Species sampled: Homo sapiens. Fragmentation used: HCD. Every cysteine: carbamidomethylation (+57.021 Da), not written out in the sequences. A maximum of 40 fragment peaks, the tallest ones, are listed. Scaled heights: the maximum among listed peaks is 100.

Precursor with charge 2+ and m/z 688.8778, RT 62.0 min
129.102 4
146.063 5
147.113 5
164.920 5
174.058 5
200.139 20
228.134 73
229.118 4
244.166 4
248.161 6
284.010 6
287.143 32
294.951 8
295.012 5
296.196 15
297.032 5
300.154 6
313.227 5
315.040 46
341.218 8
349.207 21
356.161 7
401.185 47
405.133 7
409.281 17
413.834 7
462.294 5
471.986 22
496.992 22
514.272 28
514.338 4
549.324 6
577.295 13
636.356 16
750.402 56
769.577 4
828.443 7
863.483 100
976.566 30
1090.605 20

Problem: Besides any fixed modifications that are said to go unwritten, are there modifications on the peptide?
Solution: Yes, it bears acetylation on the N-terminus.

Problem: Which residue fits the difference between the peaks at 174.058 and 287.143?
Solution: The gap comes to 113.085. The residue that fits is leucine or isoleucine (L/I), residue mass 113.084.

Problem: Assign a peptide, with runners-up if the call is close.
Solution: (+42.01)-MLNIINSSITTK [99%]

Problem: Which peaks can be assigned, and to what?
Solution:
  147.113 y1+ +K
  248.161 y2+ +T
  349.207 y3+ +T
  462.294 y4+ +I
  549.324 y5+ +S
  636.356 y6+ +S
  750.402 y7+ +N
  863.483 y8+ +I
  976.566 y9+ +I
  1090.605 y10+ +N
  174.058 b1+ +(+42.01)-M
  287.143 b2+ +L
  401.185 b3+ +N
  514.272 b4+ +I
  129.102 y1-H2O+
  146.063 a1+
  200.139 internal-LN-CO
  228.134 internal-LN
  341.218 internal-LNI

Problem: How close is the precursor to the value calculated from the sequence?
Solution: The calculated value is m/z 688.8763, and the resulting error is +2.1 ppm.

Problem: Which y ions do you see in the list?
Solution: y1, y2, y3, y4, y5, y6, y7, y8, y9 and y10.

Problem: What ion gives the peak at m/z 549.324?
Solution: Ion: y5+. m/z: 549.324. Corresponds to the last 5 residues (SITTK), charge 1+.